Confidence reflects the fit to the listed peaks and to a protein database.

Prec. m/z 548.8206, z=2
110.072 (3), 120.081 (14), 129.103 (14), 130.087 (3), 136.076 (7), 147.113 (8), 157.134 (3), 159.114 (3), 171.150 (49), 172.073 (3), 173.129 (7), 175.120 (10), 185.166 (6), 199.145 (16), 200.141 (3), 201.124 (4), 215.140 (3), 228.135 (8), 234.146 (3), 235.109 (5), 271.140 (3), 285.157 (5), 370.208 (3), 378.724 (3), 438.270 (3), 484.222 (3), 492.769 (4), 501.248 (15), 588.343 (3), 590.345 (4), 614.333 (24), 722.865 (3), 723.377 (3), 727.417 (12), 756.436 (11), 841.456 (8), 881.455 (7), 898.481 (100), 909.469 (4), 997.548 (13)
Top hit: VVGNLIYYR
Assignment confidence: 0.90
Other candidates: nothing close
Molecular formula: C52H81N13O13 | Precursor mass error: +17.3 ppm | Matched intensity: 71% | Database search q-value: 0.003
Assignments:
110.072 3 unknown
120.081 14 unknown
129.103 14 unknown
130.087 3 unknown
136.076 7 imm. Y
147.113 8 unknown
157.134 3 unknown
159.114 3 unknown
171.150 49 a2
172.073 3 int(GN)
173.129 7 unknown
175.120 10 y1
185.166 6 unknown
199.145 16 b2
200.141 3 int(NL-CO)
201.124 4 unknown
215.140 3 unknown
228.135 8 int(NL)
234.146 3 unknown
235.109 5 unknown
271.140 3 int(VGN)
285.157 5 int(GNL)
370.208 3 b4
378.724 3 unknown
438.270 3 unknown
484.222 3 y3-NH3
492.769 4 unknown
501.248 15 y3
588.343 3 unknown
590.345 4 unknown
614.333 24 y4
722.865 3 unknown
723.377 3 unknown
727.417 12 y5
756.436 11 unknown
841.456 8 y6
881.455 7 y7-NH3
898.481 100 y7
909.469 4 unknown
997.548 13 y8

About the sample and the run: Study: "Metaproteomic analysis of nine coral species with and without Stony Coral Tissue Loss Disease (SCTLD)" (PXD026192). Coral skeleton with tissue was lysed in 5% SDS by brushing and tip sonication, then reduced (DTT), alkylated (CAA) and trypsin-digested on micro S-traps; label-free bottom-up LC-MS/MS on an Orbitrap Fusion Lumos. Sample conditions: organism: Diploria labyrinthiformis; material: coral nubbin (tissue with skeleton). Proteins were subjected to digestion with trypsin. The instrument used was Orbitrap Fusion Lumos.